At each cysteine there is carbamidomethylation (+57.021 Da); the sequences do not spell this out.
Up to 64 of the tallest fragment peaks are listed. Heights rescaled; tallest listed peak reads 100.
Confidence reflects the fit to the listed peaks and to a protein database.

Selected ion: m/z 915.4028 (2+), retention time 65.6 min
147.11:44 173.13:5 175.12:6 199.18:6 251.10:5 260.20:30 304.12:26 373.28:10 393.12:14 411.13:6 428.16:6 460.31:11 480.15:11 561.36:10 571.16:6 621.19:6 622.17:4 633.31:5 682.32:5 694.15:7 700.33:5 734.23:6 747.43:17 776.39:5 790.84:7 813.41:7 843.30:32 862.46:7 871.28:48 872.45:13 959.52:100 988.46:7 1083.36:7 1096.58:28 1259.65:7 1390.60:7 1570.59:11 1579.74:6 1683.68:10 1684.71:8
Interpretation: YSCCYHPDWTSLIK
Confidence in the match: high
Molecular formula: C82H116N20O24S2
Monoisotopic mass: 1828.7913 Da
Mass error: -0.1 ppm
Share of listed intensity explained: 69%
Bonds covered: 12 of 13
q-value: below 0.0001
Neutral mass: 1828.791 Da
Peak identities: 147.11 -> y1+, 251.10 -> b2+, 260.20 -> y2+, 373.28 -> y3+, 393.12 -> b3-H2O+, 411.13 -> b3+, 460.31 -> y4+, 561.36 -> y5+, 571.16 -> b4+, 621.19 -> int CCYH, 700.33 -> int PDWTSL, 734.23 -> b5+, 747.43 -> y6+, 862.46 -> y7+, 871.28 -> b6+, 959.52 -> y8+, 1083.36 -> b8+, 1096.58 -> y9+, 1259.65 -> y10+, 1570.59 -> b12+, 1683.68 -> b13+

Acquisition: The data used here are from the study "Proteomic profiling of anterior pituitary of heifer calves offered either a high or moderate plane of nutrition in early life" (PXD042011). organism=Bos taurus. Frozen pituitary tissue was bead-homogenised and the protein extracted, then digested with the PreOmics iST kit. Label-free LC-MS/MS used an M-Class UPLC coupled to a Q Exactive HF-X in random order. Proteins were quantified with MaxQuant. Protein digestion was performed with trypsin. The method of fragmentation was HCD.